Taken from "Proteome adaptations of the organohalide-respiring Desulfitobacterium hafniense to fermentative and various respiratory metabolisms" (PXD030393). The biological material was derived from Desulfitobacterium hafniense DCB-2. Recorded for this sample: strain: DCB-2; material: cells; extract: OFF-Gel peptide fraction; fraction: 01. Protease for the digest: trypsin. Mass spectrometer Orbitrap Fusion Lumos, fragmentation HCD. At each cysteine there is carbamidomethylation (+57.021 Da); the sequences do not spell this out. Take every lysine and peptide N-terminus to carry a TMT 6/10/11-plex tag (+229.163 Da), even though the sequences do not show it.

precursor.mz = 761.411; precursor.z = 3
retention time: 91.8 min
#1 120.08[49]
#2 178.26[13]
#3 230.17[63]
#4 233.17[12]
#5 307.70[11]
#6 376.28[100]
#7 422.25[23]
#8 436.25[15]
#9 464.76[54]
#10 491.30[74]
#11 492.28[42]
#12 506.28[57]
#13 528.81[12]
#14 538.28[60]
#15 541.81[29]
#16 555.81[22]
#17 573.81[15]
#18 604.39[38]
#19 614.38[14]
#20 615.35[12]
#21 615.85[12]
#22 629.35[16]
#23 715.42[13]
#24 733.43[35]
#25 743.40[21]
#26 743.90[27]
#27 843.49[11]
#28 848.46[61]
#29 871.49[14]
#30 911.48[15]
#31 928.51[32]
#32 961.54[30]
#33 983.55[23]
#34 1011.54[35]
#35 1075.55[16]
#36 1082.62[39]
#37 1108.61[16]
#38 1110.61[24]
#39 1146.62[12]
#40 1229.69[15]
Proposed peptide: RVEQEGM(+15.99)VFLDEIDK
Assignment confidence: confident, 99%
Monoisotopic mass: 2281.2030 Da; Explained intensity: 66%; From protein: ATP-dependent protease ATPase subunit HslU (hslU, B8FRG8)
Fragment ions: 376.28 y1, 491.30 y2, 604.39 y3, 733.43 y4, 848.46 y5, 961.54 y6, 1108.61 y7, 614.38 b3, 307.70 b3 2+, 871.49 b5, 436.25 b5 2+, 928.51 b6, 464.76 b6 2+, 1075.55 b7, 538.28 b7 2+, 715.42 y4-H2O, 911.48 b6-NH3, 1011.54 b7-CH4SO, 1110.61 b8-CH4SO, 843.49 a5, 120.08 F immonium, 230.17 intact tag